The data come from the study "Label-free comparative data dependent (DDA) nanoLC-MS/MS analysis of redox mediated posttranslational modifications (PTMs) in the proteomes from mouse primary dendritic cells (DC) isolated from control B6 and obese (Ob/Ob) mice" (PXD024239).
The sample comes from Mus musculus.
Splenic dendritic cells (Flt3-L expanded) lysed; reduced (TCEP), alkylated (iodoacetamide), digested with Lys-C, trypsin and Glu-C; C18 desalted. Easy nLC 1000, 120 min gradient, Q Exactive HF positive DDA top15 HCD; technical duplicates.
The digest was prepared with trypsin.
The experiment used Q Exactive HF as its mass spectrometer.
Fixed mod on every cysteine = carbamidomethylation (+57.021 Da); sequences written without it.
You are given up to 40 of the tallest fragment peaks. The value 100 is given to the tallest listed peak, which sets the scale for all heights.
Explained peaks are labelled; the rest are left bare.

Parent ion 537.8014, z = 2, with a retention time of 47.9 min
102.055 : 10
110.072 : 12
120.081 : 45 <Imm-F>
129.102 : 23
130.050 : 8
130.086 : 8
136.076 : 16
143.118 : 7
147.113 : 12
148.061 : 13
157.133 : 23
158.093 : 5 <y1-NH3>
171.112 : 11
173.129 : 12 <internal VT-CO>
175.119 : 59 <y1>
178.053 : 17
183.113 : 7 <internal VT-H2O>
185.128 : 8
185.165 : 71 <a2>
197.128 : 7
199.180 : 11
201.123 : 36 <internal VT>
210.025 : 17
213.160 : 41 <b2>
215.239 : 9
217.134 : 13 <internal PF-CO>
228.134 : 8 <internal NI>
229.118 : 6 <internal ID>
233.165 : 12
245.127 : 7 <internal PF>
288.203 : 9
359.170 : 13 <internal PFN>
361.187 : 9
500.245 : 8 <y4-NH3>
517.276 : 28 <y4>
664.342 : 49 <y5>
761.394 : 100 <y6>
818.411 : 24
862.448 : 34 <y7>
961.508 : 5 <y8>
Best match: IVTPFNIDR [99%]
Modified residues: none; Elemental formula: C49H79N13O14; Calculated mass: 1073.5869 Da; Mass error: +1.2 ppm; Intensity explained: 67%; Cleavages seen: 6 of 8; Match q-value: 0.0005; Species: Mus musculus; Neutral mass: 1073.588 Da